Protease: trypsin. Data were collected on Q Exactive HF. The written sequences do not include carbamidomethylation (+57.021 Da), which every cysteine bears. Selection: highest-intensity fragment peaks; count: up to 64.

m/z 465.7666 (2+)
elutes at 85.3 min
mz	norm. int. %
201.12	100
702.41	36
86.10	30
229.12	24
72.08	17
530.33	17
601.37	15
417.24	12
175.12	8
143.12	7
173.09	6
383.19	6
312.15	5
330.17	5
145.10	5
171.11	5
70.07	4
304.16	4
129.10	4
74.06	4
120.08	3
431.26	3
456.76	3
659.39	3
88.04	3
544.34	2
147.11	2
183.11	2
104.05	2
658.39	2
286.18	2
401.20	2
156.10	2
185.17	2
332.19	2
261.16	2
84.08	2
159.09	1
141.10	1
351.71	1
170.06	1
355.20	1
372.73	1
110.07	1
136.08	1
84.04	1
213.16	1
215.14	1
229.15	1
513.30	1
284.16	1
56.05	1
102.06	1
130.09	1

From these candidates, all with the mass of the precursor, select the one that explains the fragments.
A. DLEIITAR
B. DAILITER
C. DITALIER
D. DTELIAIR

C
How many b and y ions does each candidate match? 4 for A, 2 for B, 10 for C and 1 for D.

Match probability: 99%
Fragment ions: y1 = 175.12, y2 = 304.16, y3 = 417.24, y4 = 530.33, y5 = 601.37, y6 = 702.41, y6++ = 351.71, b2 = 229.12, b3 = 330.17, b4 = 401.20, y4-NH3 = 513.30, b3-H2O = 312.15, b4-H2O = 383.19, a1 = 88.04, a2 = 201.12, prec-H2O++ = 456.76, internal TA-CO = 145.10, internal TA = 173.09, internal IT = 215.14, internal ITA = 286.18, immonium T = 74.06, immonium E-H2O = 84.04, immonium L/I = 86.10, immonium E = 102.06